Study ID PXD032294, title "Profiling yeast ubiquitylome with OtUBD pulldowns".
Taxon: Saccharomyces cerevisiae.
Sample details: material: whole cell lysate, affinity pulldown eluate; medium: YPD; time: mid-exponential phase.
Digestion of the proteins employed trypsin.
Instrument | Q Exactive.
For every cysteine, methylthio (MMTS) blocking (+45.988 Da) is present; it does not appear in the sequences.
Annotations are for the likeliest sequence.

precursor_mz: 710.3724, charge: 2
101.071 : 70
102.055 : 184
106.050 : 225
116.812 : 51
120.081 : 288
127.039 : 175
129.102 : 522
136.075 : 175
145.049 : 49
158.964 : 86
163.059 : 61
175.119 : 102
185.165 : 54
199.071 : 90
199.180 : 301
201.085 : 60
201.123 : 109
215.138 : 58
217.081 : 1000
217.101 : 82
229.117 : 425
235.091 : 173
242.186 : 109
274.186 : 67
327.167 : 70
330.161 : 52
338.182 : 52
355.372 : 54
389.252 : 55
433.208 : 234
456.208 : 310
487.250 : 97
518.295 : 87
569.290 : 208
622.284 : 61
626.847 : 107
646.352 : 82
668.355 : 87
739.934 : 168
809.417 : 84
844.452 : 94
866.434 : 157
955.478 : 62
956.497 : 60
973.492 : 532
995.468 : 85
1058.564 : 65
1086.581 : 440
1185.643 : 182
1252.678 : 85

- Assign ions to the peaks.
  217.081 y2-18, 973.492 b8, 1086.581 b9, 229.117 internal-VE, 456.208 internal-EPTQ, 120.081 imm F, 106.050 y1, 569.290 internal-PTQEI, 102.055 imm E, 1185.643 b10, 235.091 y2, 201.123 internal-VE-28, 242.186 b2, 487.250 b8^2, 844.452 b7, 668.355 internal-PTQEIV, 518.295 b4, 327.167 internal-PTQ, 101.071 imm Q, 955.478 b8-18, 389.252 b3

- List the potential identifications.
  LKFEPTQEIVES
Confidence: 99%

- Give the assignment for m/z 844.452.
  Ion: b7. m/z: 844.452. Corresponds to the first 7 residues (LKFEPTQ), charge 1+.